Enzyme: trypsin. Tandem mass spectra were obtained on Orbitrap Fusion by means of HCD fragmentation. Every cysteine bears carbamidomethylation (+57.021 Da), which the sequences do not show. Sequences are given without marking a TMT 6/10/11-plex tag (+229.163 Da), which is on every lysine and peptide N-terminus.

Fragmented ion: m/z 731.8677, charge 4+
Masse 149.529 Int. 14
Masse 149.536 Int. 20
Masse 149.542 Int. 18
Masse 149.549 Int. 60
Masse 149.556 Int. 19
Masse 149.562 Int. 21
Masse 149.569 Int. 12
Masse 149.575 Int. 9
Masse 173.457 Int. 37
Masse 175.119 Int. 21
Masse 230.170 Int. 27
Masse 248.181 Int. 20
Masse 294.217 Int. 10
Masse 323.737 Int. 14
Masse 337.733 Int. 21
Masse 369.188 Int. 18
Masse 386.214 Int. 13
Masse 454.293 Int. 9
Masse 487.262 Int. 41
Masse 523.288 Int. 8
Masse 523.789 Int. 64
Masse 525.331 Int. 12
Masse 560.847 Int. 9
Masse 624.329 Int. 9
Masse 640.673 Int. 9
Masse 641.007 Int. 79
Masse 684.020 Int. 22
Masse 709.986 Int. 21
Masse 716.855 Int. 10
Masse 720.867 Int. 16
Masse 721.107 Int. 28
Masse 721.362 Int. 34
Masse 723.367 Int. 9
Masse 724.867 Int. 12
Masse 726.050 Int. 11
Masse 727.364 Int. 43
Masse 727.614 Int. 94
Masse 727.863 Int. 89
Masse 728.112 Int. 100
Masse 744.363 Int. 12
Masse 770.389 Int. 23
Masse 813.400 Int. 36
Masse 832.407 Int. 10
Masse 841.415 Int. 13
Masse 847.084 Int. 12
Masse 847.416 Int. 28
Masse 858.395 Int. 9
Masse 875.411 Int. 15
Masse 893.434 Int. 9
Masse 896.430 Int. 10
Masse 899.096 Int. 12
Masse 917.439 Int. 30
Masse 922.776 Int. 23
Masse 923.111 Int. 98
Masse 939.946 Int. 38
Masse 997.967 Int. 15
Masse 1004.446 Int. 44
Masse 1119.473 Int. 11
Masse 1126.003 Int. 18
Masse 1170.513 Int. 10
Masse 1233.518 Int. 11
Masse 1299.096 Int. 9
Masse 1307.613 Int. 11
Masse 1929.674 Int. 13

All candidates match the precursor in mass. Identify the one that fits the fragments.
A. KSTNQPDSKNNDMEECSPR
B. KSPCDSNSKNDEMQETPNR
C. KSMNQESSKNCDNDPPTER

Choice B (KSPCDSNSKNDEMQETPNR). Matched b and y ion counts: 5 for A, 20 for B and 5 for C.

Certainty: near certain, 99%
What each peak is:
y1+ 175.119
whole tag 230.170
b1++ 294.217
b2++ 337.733
y3-NH3+ 369.188
y3+ 386.214
y4+ 487.262
b5++ 523.789
b7++ 624.329
b11+++ 641.007
b12+++ 684.020
prec-H2O++++ 727.364
prec-NH3++++ 727.614
prec-NH3++++ isotope 727.863
prec-NH3++++ 2nd isotope 728.112
y6+ 744.363
b14+++ 770.389
b15+++ 813.400
b16+++ 847.084
b16+++ isotope 847.416
y7+ 875.411
y13++ 896.430
y14++ 939.946
y8+ 1004.446
y9+ 1119.473
y17++ 1126.003
y10+ 1233.518